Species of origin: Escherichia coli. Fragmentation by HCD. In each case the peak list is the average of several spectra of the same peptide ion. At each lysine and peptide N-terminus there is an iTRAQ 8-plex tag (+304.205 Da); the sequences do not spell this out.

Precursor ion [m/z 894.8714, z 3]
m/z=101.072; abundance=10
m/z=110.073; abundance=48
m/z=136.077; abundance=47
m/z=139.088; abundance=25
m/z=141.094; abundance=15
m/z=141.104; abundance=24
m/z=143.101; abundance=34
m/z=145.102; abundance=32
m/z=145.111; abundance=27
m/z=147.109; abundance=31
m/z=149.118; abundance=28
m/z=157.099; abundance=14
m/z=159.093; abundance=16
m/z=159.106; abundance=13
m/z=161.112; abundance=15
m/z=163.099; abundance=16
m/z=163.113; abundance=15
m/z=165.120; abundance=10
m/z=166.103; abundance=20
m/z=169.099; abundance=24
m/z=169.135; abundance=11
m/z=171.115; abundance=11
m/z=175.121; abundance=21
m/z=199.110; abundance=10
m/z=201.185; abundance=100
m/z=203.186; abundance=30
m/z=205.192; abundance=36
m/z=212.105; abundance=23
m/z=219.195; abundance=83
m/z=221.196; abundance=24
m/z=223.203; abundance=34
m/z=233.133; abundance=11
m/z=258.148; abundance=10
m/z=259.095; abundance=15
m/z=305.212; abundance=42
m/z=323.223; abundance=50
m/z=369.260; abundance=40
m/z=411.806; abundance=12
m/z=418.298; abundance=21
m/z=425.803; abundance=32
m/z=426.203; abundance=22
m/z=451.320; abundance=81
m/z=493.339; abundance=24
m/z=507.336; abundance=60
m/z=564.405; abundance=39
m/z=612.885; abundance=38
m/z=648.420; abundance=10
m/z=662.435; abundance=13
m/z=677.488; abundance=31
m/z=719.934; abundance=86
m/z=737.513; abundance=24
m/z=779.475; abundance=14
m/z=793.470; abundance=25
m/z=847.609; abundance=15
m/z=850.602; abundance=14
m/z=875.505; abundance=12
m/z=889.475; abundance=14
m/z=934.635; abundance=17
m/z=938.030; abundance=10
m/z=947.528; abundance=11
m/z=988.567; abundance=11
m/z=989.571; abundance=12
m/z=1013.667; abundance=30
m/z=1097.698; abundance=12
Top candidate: KLYPNVDFYSGIILK
Confidence: 0.99
Formula: C107[13C]21H204N27[15N]3O31 | Theoretical neutral mass: 2681.5924 Da | Bonds covered: 11 of 14 | Protein: Citrate synthase (gltA, P0ABH7) | Position in protein: 357-371 | Species: Escherichia coli | Residues whose order the peaks leave open: P4-N5, V6-D7, G11-I12
Peak assignments: 136.077 [immonium Y], 258.148 [internal-SGI], 305.212 [cleaved tag], 369.260 [b1²⁺], 425.803 [b2²⁺], 426.203 [internal-PNVD], 451.320 [y1], 507.336 [b3²⁺], 564.405 [y2], 612.885 [b5²⁺], 677.488 [y3], 719.934 [b7²⁺], 737.513 [b1], 793.470 [b8²⁺], 847.609 [y5], 850.602 [b2], 934.635 [y6], 938.030 [b11-H2O²⁺], 1013.667 [b3], 1097.698 [y7]